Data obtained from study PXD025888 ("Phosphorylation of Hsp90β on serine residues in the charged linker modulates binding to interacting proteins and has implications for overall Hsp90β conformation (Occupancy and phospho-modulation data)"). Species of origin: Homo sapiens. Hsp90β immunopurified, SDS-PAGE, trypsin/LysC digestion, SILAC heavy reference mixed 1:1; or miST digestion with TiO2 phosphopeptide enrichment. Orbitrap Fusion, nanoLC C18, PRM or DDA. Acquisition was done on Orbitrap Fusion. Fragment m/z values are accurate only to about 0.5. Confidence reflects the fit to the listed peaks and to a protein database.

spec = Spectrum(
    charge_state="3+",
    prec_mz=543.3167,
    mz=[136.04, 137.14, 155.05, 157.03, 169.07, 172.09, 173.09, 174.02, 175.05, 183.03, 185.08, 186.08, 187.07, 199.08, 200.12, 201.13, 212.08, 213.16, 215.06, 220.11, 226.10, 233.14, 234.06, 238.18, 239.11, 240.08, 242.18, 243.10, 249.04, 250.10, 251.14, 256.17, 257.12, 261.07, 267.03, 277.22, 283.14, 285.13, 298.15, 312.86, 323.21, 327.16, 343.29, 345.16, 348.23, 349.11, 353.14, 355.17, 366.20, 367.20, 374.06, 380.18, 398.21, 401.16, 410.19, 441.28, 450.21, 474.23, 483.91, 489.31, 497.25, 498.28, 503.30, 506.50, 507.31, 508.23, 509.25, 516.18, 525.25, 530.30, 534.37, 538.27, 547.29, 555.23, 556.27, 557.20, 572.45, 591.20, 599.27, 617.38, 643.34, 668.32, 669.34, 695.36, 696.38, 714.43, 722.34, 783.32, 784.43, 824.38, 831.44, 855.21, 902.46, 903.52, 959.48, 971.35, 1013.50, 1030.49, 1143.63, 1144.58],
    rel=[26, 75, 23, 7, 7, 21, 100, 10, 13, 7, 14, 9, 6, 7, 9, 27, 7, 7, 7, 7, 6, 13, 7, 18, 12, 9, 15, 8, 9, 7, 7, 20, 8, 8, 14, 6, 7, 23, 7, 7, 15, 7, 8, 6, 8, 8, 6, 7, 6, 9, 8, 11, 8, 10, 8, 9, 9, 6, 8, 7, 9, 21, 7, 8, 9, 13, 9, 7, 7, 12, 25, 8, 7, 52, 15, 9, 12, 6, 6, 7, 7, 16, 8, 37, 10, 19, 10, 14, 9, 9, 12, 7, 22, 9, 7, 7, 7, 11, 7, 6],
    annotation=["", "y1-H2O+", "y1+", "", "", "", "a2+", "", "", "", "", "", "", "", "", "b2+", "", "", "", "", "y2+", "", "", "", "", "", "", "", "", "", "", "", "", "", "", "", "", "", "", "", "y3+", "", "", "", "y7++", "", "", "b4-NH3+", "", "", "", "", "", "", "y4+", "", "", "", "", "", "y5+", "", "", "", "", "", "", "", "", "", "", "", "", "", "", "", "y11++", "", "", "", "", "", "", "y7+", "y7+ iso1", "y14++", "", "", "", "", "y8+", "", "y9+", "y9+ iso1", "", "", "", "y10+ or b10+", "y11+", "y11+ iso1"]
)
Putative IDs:
- SLGNILQAK(+8.01)PTSSPAK(+8.01) - very strong, 99%
Modifications: a heavy SILAC label on K9 and a heavy SILAC label on K16
Precursor error: +0.4 ppm
Explained intensity: 34%
Cleavages seen: 10 of 15
Source protein: Treacle protein (TCOF1, Q13428)
Location: 571-586
Stretches of unproven order: S1-L2, G3-I5, L6-Q7, P10-T11